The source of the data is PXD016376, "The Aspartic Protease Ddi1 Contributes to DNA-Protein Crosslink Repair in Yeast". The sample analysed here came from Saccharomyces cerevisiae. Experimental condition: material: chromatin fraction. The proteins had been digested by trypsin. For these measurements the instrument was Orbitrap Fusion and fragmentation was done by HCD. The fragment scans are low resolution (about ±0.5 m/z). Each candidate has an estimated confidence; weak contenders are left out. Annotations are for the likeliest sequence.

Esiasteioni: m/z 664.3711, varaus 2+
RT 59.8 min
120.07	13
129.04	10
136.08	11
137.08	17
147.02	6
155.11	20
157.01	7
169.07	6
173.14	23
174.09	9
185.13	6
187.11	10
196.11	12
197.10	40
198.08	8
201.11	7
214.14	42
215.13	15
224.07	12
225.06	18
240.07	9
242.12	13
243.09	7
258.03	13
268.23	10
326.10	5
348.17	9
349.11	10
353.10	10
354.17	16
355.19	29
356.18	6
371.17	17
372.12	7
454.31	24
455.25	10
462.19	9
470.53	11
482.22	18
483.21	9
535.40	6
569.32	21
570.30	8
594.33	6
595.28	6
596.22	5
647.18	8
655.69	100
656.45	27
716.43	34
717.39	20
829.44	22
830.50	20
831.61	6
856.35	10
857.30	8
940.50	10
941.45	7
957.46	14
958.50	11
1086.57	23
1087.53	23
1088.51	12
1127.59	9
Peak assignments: 155.11 y1 +K[+8.0142] | 268.23 y2 +L | 355.19 y3 +S | 454.31 y4 +V | 569.32 y5 +D | 716.43 y6 +F | 829.44 y7 +L | 957.46 y8 +Q | 1086.57 y9 +E | 242.12 b2 +QL | 371.17 b3 +E | 137.08 y1-H2O | 940.50 y8-NH3 | 224.07 b2-H2O | 225.06 b2-NH3 | 353.10 b3-H2O | 354.17 b3-NH3 | 482.22 b4-NH3 | 594.33 b5-H2O | 595.28 b5-NH3 | 856.35 b7-H2O | 214.14 a2 | 655.69 prec-H2O²⁺ | 120.07 imm(F) | 356.18 y3 iso1 | 455.25 y4 iso1 | 570.30 y5 iso1 | 717.39 y6 iso1 | 941.45 y8-NH3 iso1 | 958.50 y8 iso1
Best candidate: QLEQLFDVSLK[+8.0142] (very high)
Modifications: a heavy SILAC label on K11 | Molecular formula: C54[13C]6H98N12[15N]2O19 | Precursor error: +0.1 ppm | Share of listed intensity explained: 60% | Neutral mass: 1326.728 Da | Residues the ladder does not order: Q1-L2